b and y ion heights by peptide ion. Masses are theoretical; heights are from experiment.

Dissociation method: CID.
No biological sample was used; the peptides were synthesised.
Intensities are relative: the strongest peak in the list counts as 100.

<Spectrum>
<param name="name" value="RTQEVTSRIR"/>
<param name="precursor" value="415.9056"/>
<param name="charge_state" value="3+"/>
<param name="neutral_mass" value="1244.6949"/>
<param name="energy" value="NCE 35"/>
<mz>129.582 175.119 222.656 258.156 266.172 288.203 307.666 316.696 358.190 366.230 386.215 401.706 430.751 444.304 479.757 494.780 515.257 531.336 536.299 545.304 614.326 632.384 715.373</mz>
<intensity>1 19 1 5 3 7 4 6 10 100 15 56 4 3 40 11 55 13 11 32 9 4 2</intensity>
<label>"b2++" "y1" "y3++" "b2" "y4++" "y2" "b5++" "y5++" "b6++" "y6++" "b3" "b7++" "y7++" "y3" "b8++" "y8++" "b4" "y4" "b9++" "y9++" "b5" "y5" "b6"</label>
</Spectrum>

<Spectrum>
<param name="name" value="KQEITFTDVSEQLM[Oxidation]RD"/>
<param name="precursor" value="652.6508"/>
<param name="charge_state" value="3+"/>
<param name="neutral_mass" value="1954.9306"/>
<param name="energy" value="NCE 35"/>
<mz>290.146 339.666 386.203 404.187 424.729 437.181 447.703 482.243 497.237 499.287 531.777 550.265 554.751 575.293 600.335 605.274 639.814 678.324 678.809 703.844 729.332 747.404 760.386 785.875 807.367 833.903 848.451 850.396 894.399 911.954 914.425 963.478 993.467 1062.547 1149.579</mz>
<intensity>37 3 3 7 7 60 27 30 20 13 33 40 10 37 13 10 30 33 13 33 10 20 63 10 30 100 20 7 50 33 27 23 3 27 7</intensity>
<label>"y2" "y5++" "b3" "y6++" "b7++" "y3" "y7++" "b8++" "y8++" "b4" "b9++" "y4" "y9++" "b10++" "b5" "y10++" "b11++" "y5" "y11++" "b12++" "y12++" "b6" "b13++" "y13++" "y6" "b14++" "b7" "y14++" "y7" "b15++" "y15++" "b8" "y8" "b9" "b10"</label>
</Spectrum>

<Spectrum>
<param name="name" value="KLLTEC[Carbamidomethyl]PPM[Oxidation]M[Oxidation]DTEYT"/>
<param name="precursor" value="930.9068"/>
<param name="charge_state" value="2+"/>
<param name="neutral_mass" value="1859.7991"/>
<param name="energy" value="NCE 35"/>
<mz>283.129 355.270 456.318 513.219 585.361 617.287 628.246 674.801 725.325 745.391 775.281 789.846 842.444 871.378 922.317 1019.370 1086.532 1116.422 1233.568 1276.453 1348.595 1405.496 1449.642 1506.543 1578.685 1619.627</mz>
<intensity>2 6 4 2 23 2 1 2 7 92 7 46 8 100 29 7 9 79 5 19 5 4 6 10 10 2</intensity>
<label>"y2" "b3" "b4" "y4" "b5" "b10++" "y5" "b11++" "b12++" "b6" "y6" "b13++" "b7" "b14++" "y7" "y8" "b9" "y9" "b10" "y10" "b11" "y11" "b12" "y12" "b13" "y13"</label>
</Spectrum>

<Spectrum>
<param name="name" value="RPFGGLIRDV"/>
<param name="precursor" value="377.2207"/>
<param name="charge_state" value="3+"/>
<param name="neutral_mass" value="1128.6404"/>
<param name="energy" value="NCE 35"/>
<mz>118.086 233.113 251.653 254.161 258.140 308.195 314.682 336.706 365.216 371.224 389.214 401.230 438.751 449.275 458.251 502.298 506.788 515.273 615.382 628.357</mz>
<intensity>1 3 32 23 5 10 100 7 7 47 40 2 57 8 6 95 9 29 2 26</intensity>
<label>"y1" "y2" "y4++" "b2" "b5++" "y5++" "b6++" "y6++" "y7++" "b7++" "y3" "b3" "y8++" "b8++" "b4" "y4" "b9++" "b5" "y5" "b6"</label>
</Spectrum>

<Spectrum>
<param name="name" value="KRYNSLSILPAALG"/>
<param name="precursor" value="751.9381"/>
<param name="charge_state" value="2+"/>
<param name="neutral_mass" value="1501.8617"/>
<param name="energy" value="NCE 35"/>
<mz>428.250 481.775 538.317 541.334 562.310 586.843 622.362 649.342 654.419 657.880 687.891 714.422 741.451 762.426 849.458 854.535 941.567 962.542 1055.609 1075.626 1243.716 1314.753 1374.774</mz>
<intensity>37 2 4 13 2 5 15 17 2 88 3 82 3 7 4 1 1 26 1 100 2 3 2</intensity>
<label>"y5" "b8++" "b9++" "y6" "b4" "b10++" "b11++" "b5" "y7" "b12++" "y13++" "b13++" "y8" "b6" "b7" "y9" "y10" "b8" "y11" "b9" "b11" "b12" "y13"</label>
</Spectrum>

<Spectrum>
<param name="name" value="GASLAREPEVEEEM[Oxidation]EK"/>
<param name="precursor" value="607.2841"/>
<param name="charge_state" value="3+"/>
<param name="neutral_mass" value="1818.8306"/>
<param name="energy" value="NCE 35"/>
<mz>216.098 276.155 329.182 341.142 391.711 400.219 405.663 423.191 455.197 456.233 505.767 519.718 552.233 556.320 568.245 570.288 632.766 634.810 681.276 685.363 699.331 710.817 746.335 772.849 802.877 810.319 837.370 846.393 881.912 909.387 911.458 1010.527 1038.430</mz>
<intensity>2 2 4 2 2 3 5 4 23 9 17 1 18 6 15 20 2 12 24 10 5 28 100 3 28 35 11 61 1 12 12 5 1</intensity>
<label>"b3" "y2" "b4" "y5++" "b8++" "b5" "y6++" "y3" "y7++" "b9++" "b10++" "y8++" "y4" "b6" "y9++" "b11++" "y10++" "b12++" "y5" "b7" "b13++" "y11++" "y12++" "b14++" "y13++" "y6" "b15++" "y14++" "y15++" "y7" "b9" "b10" "y8"</label>
</Spectrum>

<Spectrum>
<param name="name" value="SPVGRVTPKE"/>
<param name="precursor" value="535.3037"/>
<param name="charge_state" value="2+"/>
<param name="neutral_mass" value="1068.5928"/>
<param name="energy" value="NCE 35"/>
<mz>185.092 276.155 284.160 349.203 373.208 397.730 443.261 461.777 474.256 491.788 497.283 596.352 697.399 729.425 786.447 794.452 885.515 922.547</mz>
<intensity>3 5 4 1 35 5 10 43 6 18 5 14 100 7 13 3 8 26</intensity>
<label>"b2" "y2" "b3" "b7++" "y3" "b8++" "y8++" "b9++" "y4" "y9++" "b5" "b6" "b7" "y6" "y7" "b8" "y8" "b9"</label>
</Spectrum>

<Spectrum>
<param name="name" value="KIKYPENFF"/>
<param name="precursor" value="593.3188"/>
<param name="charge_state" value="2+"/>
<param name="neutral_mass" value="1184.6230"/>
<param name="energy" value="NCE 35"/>
<mz>242.186 313.155 315.702 370.281 380.224 427.198 437.245 472.729 510.779 529.271 533.345 556.240 630.397 653.293 759.440 816.356 873.483 944.451 1020.551 1057.535</mz>
<intensity>11 21 1 16 4 4 6 1 100 1 38 2 3 70 22 41 25 36 9 40</intensity>
<label>"b2" "y2" "b5++" "b3" "b6++" "y3" "b7++" "y7++" "b8++" "y8++" "b4" "y4" "b5" "y5" "b6" "y6" "b7" "y7" "b8" "y8"</label>
</Spectrum>

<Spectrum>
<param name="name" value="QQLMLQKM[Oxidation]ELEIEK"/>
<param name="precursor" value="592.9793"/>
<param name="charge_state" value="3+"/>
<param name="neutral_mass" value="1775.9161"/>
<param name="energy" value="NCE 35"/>
<mz>257.124 276.155 370.208 389.239 454.226 501.249 509.265 518.282 573.786 582.302 631.366 638.844 704.365 742.392 751.391 760.409 815.913 907.444 1035.539</mz>
<intensity>2 3 2 8 8 5 2 44 19 34 14 100 61 8 3 47 5 15 3</intensity>
<label>"b2" "y2" "b3" "y3" "y7++" "b4" "b8++" "y4" "b9++" "y9++" "y5" "y10++" "y11++" "b6" "b12++" "y6" "b13++" "y7" "y8"</label>
</Spectrum>

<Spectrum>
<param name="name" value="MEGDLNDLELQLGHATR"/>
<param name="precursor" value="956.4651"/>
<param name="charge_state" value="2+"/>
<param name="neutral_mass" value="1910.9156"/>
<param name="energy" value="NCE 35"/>
<mz>276.167 318.112 347.204 433.139 484.263 512.780 541.284 546.223 569.322 626.836 654.368 660.266 683.857 740.399 775.293 782.427 783.367 797.913 818.885 826.424 869.409 888.377 890.945 895.511 1017.419 1024.553 1130.503 1137.637 1252.664 1258.562 1366.707 1371.646 1428.667 1479.791 1565.726 1636.764 1651.840 1737.811</mz>
<intensity>3 1 16 7 24 1 75 5 3 7 73 6 5 43 29 75 21 8 5 79 3 10 11 100 16 83 14 78 41 14 43 15 4 9 20 11 4 8</intensity>
<label>"y2" "b3" "y3" "b4" "y4" "y9++" "y5" "b5" "y10++" "y11++" "y6" "b6" "y12++" "y13++" "b7" "y7" "b14++" "y14++" "b15++" "y15++" "b16++" "b8" "y16++" "y8" "b9" "y9" "b10" "y10" "y11" "b11" "y12" "b12" "b13" "y13" "b14" "b15" "y15" "b16"</label>
</Spectrum>

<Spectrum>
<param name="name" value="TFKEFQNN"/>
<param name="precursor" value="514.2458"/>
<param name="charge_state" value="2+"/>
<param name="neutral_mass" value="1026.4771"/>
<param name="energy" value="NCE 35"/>
<mz>247.104 249.123 375.162 377.218 390.188 391.198 448.219 463.722 506.261 522.231 651.273 653.329 779.368 781.388 895.431</mz>
<intensity>20 24 15 9 2 4 12 8 93 3 21 27 100 54 33</intensity>
<label>"y2" "b2" "y3" "b3" "y6++" "b6++" "b7++" "y7++" "b4" "y4" "y5" "b5" "y6" "b6" "b7"</label>
</Spectrum>

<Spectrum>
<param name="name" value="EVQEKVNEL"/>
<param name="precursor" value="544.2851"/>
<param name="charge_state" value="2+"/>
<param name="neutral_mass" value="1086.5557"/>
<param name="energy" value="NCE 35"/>
<mz>229.118 261.145 357.177 375.187 414.217 430.230 474.256 478.738 486.219 602.351 614.314 713.383 731.393 827.426 859.452 956.468</mz>
<intensity>17 15 19 39 9 76 17 100 11 39 7 26 56 30 54 13</intensity>
<label>"b2" "y2" "b3" "y3" "b7++" "y7++" "y4" "b8++" "b4" "y5" "b5" "b6" "y6" "b7" "y7" "b8"</label>
</Spectrum>

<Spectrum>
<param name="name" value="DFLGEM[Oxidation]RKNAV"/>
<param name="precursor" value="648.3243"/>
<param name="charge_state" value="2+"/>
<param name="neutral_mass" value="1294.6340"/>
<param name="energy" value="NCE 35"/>
<mz>263.103 376.187 460.735 497.245 517.277 554.266 587.362 589.785 590.811 734.398 863.440 920.462 993.482 1033.546</mz>
<intensity>24 5 24 5 43 19 5 38 100 14 5 38 14 5</intensity>
<label>"b2" "b3" "y8++" "b8++" "y9++" "b9++" "y5" "b10++" "y10++" "y6" "y7" "y8" "b8" "y9"</label>
</Spectrum>